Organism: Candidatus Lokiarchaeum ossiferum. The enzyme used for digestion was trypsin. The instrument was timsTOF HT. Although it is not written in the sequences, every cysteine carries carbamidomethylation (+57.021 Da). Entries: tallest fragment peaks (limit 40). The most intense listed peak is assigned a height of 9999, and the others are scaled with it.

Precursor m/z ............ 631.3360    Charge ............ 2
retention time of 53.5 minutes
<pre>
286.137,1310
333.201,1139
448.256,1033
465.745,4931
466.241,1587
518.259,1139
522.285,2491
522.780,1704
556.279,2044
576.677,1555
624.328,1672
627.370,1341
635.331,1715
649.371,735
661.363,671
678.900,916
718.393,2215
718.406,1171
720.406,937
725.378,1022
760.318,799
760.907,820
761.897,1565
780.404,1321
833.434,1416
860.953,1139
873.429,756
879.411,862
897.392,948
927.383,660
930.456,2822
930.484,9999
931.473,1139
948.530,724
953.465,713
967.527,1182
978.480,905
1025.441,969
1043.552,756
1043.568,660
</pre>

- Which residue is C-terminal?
  K, lysine.

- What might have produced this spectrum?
  FALPDISEIEK [almost certain]

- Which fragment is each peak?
  y8	930.484
y8++	465.745
y9++	522.285
y6	718.393
y7	833.434
b8	873.429
y9	1043.568

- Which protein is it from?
  LL-diaminopimelate aminotransferase (NEF87_000606, A0ABY6HLD2), residues 173 to 183.

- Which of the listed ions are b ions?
  b8.